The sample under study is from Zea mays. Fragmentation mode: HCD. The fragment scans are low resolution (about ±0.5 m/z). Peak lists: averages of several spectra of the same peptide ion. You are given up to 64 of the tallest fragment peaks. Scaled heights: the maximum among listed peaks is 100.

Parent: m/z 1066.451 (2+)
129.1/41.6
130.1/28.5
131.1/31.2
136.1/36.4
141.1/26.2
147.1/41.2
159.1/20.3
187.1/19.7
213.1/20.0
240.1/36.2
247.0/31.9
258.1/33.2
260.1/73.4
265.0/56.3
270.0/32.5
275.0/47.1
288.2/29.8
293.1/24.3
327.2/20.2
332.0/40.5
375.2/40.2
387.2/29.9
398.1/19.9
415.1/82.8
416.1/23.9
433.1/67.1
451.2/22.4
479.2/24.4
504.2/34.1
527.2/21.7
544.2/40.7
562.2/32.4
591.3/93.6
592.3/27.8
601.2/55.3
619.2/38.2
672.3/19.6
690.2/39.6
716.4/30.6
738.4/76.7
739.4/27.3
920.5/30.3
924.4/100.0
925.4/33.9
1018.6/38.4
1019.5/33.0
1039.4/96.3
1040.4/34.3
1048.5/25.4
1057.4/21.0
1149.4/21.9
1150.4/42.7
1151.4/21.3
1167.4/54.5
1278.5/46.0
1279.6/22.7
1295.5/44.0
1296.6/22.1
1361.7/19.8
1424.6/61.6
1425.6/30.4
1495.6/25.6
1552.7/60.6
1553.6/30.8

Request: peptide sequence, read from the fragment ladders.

Given a precursor m/z of 1066.451 and a charge of 2+, the neutral mass equals 2130.887 Da.

y ladder as read from the C-terminus, with water plus a proton (19.018) as the base:
y1 147.1: +128.1 = K/Q
y2 260.1: +113.0 = L/I
y3 375.2: +115.1 = D
y4 504.2: +129.0 = E
y5 591.3: +87.1 = S
y6 738.4: +147.1 = F
y ion 924.4: +186.0 = possibly W, or A + D, or E + G, or S + V (order not shown)
y ion 1039.4: +115.0 = D
y ion 1167.4: +128.0 = K/Q
y ion 1295.5: +128.1 = K/Q
y ion 1424.6: +129.1 = E
y ion 1495.6: +71.0 = A
y ion 1552.7: +57.1 = G
Beyond the last y ion, up to the whole peptide (MH+): 579.2 = a gap of unknown composition

Reading the b ions from the N-terminus, with a proton (1.007) as the start:
b2 293.1: +292.1 = possibly E + Y (order not shown)
b4 451.2: +158.1 = possibly A + S, or G + T (order not shown)

Given the precursor mass, the b ion at 451.2 and the y ion at 1552.7 break bonds that are 129.0 apart: E

Putting the steps together: (292.1 Da)(158.1 Da)EGAE(K/Q)(K/Q)D(186.0 Da)FSEDL(K/Q). This is not a full sequence. L = Leu or Ile.

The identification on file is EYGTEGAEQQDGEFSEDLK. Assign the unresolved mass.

EY accounts for the 292.1 gap (calc. 292.106).
GT accounts for the 158.1 gap (calc. 158.069).
GE accounts for the 186.0 gap (calc. 186.064).
Calculated mass 2130.887 Da; observed 2130.887 Da.

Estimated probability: 99%
Matched peaks: 147.1 y(1), 260.1 y(2), 375.2 y(3), 504.2 y(4), 591.3 y(5), 738.4 y(6), 924.4 y(8), 1039.4 y(9), 1167.4 y(10), 1295.5 y(11), 1424.6 y(12), 1495.6 y(13), 1552.7 y(14), 920.5 y(17)(2+), 293.1 b(2), 451.2 b(4), 129.1 y(1)-18, 1149.4 y(10)-18, 275.0 b(2)-18, 332.0 b(3)-18, 433.1 b(4)-18, 562.2 b(5)-18, 619.2 b(6)-18, 690.2 b(7)-18, 265.0 a(2), 1057.4 precursor-18(2+), 136.1 imm. Y, 592.3 y(5)+i, 739.4 y(6)+i, 925.4 y(8)+i, 1040.4 y(9)+i, 1296.6 y(11)+i, 1425.6 y(12)+i, 1553.6 y(14)+i